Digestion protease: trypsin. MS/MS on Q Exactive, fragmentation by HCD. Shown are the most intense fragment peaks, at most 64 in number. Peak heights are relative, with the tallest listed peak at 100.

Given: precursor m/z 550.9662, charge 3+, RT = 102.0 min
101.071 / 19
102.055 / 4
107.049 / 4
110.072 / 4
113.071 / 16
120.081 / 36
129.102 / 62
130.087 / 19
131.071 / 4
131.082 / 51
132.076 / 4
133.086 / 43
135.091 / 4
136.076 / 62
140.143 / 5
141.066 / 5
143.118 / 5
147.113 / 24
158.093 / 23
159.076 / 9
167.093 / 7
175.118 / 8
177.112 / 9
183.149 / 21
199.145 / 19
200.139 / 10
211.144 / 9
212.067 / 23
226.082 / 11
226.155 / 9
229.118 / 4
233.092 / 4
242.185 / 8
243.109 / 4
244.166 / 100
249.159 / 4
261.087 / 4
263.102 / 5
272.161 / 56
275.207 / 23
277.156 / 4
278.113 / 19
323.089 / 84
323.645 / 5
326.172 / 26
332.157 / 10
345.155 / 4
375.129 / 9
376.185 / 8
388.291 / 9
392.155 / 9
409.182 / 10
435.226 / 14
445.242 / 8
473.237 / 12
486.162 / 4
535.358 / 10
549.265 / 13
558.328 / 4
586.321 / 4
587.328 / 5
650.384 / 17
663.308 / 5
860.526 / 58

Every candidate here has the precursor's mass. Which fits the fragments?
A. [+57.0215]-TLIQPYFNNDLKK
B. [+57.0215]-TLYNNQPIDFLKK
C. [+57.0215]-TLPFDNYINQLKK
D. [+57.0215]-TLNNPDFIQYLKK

B, which is [+57.0215]-TLYNNQPIDFLKK.

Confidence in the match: good
Labelled peaks: 101.071 imm. Q; 120.081 imm. F; 129.102 y1-H2O; 130.087 y1-NH3; 131.082 a1; 136.076 imm. Y; 147.113 y1; 159.076 b1; 183.149 internal PI-CO; 211.144 internal PI; 229.118 internal ID; 242.185 internal LK; 243.109 internal NQ; 244.166 a2; 249.159 internal LY-CO; 263.102 internal DF; 272.161 b2; 275.207 y2; 277.156 internal LY; 278.113 internal YN; 326.172 internal PID; 376.185 internal IDF; 388.291 y3; 392.155 internal YNN; 435.226 b3; 473.237 internal PIDF; 535.358 y4; 549.265 b4; 586.321 internal PIDFL; 650.384 y5; 663.308 b5; 860.526 y7